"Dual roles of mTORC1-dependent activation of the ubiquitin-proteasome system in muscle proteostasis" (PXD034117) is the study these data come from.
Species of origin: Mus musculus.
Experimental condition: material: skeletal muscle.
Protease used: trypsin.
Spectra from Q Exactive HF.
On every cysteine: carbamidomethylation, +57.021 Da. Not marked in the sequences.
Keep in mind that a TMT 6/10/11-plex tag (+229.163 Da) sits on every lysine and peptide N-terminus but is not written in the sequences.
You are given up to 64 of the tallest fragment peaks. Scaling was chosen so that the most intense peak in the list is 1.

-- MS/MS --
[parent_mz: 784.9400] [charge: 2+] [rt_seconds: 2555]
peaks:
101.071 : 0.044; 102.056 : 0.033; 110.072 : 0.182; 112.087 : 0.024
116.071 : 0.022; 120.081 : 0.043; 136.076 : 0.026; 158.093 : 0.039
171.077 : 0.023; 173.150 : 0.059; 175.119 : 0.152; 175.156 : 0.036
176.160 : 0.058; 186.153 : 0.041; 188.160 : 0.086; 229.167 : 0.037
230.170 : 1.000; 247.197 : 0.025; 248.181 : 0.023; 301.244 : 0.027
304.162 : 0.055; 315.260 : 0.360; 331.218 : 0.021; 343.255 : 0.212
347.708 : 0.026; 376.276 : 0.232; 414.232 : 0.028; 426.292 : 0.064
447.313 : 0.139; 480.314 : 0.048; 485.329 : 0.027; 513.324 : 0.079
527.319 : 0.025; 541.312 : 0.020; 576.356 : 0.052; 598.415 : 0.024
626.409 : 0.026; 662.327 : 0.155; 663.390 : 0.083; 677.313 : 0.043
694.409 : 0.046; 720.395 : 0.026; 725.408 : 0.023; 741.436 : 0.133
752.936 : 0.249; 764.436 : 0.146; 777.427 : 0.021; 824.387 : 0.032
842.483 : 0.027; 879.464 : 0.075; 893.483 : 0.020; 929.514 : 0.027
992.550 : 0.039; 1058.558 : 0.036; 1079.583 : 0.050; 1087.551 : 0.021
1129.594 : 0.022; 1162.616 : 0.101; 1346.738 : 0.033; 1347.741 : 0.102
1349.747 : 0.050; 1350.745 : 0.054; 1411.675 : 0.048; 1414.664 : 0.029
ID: IM[Oxidation]SIDTSEAK
P(correct): 99%
Modifications: oxidation on M2
Formula: C61[13C]8H119N13[15N]2O23S
Calculated monoisotopic mass: 1567.8533 Da
Explained intensity: 62%
Bond coverage: 9 of 9
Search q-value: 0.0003
Protein match: Xanthine dehydrogenase/oxidase (Xdh, Q00519)
Protein positions: 620-629
Species: Mus musculus
Neutral mass: 1567.865 Da
Peak assignments:
m/z 102.056: imm E
m/z 230.170: whole tag
m/z 315.260: a1
m/z 343.255: b1
m/z 376.276: y1
m/z 426.292: b2-CH4SO
m/z 447.313: y2
m/z 513.324: b3-CH4SO
m/z 576.356: y3
m/z 626.409: b4-CH4SO
m/z 663.390: y4
m/z 741.436: b5-CH4SO
m/z 752.936: p-CH4SO++
m/z 764.436: y5
m/z 842.483: b6-CH4SO
m/z 879.464: y6
m/z 929.514: b7-CH4SO
m/z 992.550: y7
m/z 1058.558: b8-CH4SO
m/z 1079.583: y8
m/z 1129.594: b9-CH4SO
m/z 1162.616: y9-CH4SO